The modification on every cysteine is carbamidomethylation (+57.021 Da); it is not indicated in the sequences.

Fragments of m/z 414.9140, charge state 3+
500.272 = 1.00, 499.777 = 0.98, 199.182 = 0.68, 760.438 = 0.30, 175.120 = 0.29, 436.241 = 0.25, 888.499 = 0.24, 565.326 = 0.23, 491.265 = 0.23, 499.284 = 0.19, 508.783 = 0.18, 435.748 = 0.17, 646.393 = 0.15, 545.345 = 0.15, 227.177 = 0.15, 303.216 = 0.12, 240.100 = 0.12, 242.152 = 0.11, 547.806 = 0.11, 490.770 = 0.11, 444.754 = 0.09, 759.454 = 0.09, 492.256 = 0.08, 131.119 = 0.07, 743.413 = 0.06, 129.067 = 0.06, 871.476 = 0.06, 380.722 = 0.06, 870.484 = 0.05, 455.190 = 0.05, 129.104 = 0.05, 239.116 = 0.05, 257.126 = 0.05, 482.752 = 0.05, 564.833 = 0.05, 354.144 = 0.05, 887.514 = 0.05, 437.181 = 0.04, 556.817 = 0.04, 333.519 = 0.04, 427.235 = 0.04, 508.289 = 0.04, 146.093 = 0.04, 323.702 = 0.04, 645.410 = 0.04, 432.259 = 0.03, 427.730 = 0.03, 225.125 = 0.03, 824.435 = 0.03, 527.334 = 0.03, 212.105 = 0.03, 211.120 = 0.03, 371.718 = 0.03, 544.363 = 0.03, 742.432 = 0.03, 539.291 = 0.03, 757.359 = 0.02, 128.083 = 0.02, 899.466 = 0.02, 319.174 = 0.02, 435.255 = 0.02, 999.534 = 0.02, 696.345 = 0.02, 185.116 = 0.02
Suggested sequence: LLQQNTQ[+0.9840]LKR
Estimated confidence: almost certain
Mods: deamidation on Q7 | Mass error: +8.8 ppm | Matched intensity: 74% | Bonds covered: 8 of 9 | Protein: Transcription factor AP-4 (TFAP4, Q01664) | Residues: 106-115 | Measured neutral mass: 1241.720 Da
Assigned peaks:
175.120,y1
199.182,a2
227.177,b2
242.152,internal-LQ
257.126,internal-QQ
303.216,y2
323.702,y5²⁺
371.718,y6-H2O²⁺
380.722,y6²⁺
435.748,y7-H2O²⁺
436.241,y7-NH3²⁺
444.754,y7²⁺
499.777,y8-H2O²⁺
500.272,y8-NH3²⁺
508.783,y8²⁺
527.334,y4-H2O
545.345,y4
556.817,y9-NH3²⁺
565.326,y9²⁺
646.393,y5
742.432,y6-H2O
743.413,y6-NH3
760.438,y6
870.484,y7-H2O
871.476,y7-NH3
888.499,y7
999.534,y8-NH3

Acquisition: Sample from Homo sapiens. The proteins were cleaved with trypsin. MS2 fragmentation method: HCD.